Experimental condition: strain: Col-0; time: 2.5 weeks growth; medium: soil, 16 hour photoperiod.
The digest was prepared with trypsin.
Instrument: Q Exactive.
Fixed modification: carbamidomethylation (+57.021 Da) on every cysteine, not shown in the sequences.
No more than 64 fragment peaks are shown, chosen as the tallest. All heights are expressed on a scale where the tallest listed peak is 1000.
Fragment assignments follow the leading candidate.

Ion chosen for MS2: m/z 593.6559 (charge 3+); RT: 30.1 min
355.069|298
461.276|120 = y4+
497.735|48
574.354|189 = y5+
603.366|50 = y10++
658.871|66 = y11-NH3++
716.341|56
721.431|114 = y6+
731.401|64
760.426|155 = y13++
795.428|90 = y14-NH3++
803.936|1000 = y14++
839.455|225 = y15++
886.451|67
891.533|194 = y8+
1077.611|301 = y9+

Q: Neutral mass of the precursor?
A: 1777.946 Da [(m/z − 1.00728) × 3].

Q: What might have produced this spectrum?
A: TASGEQKWGLFIADKK
Estimated probability: 99%

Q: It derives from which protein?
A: Phosphoethanolamine N-methyltransferase 2 (NMT2, Q944H0), residues 476 to 491; the same sequence is also encoded elsewhere (other genes: 4).

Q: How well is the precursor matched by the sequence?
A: Since the calculated m/z is 593.6527, the error works out to +5.4 ppm.